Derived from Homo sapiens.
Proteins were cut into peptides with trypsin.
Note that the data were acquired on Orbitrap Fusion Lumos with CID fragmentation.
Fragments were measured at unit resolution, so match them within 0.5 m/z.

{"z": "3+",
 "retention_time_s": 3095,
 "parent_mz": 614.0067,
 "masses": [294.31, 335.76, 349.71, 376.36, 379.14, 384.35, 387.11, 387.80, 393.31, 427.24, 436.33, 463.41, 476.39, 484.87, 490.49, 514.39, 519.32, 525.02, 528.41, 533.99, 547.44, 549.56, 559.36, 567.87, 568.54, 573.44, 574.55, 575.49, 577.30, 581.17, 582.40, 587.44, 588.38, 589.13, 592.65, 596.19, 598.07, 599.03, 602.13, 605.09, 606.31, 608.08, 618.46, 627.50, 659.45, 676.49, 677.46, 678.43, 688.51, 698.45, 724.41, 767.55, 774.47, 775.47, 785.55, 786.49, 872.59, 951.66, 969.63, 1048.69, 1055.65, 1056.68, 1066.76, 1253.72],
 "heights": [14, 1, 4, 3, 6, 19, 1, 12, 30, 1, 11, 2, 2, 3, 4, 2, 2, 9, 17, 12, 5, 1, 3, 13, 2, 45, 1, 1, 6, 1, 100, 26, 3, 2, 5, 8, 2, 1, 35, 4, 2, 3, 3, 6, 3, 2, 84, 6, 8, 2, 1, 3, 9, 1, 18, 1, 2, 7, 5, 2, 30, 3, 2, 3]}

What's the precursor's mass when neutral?
1838.998 Da, where the mass equals 3 times (m/z − 1.00728).

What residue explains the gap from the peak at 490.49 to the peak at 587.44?
Here the gap is 96.95, a match for proline (P) with its residue mass of 97.05.

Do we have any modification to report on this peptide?
Yes, record a TMT 6/10/11-plex tag on the N-terminus and a TMT 6/10/11-plex tag on K14.

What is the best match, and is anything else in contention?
{"[+229.1629]-MTGSAPPPSPTPNK[+229.1629]": "99%"}

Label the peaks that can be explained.
376.36 y1; 490.49 y2; 587.44 y3; 294.31 y3++; 688.51 y4; 785.55 y5; 393.31 y5++; 872.59 y6; 969.63 y7; 533.99 y8++; 582.40 y9++; 519.32 b3; 677.46 b5; 774.47 b6; 387.80 b6++; 436.33 b7++; 484.87 b8++; 1055.65 b9; 528.41 b9++; 1253.72 b11; 627.50 b11++; 767.55 y5-H2O; 951.66 y7-H2O; 525.02 y8-H2O++; 573.44 y9-H2O++; 659.45 b5-H2O; 567.87 b10-H2O++; 608.08 p-H2O+++; 678.43 b5 M+1; 775.47 b6 M+1; 786.49 y5 M+1; 1056.68 b9 M+1

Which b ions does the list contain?
b3, b5, b6, b7, b8, b9 and b11.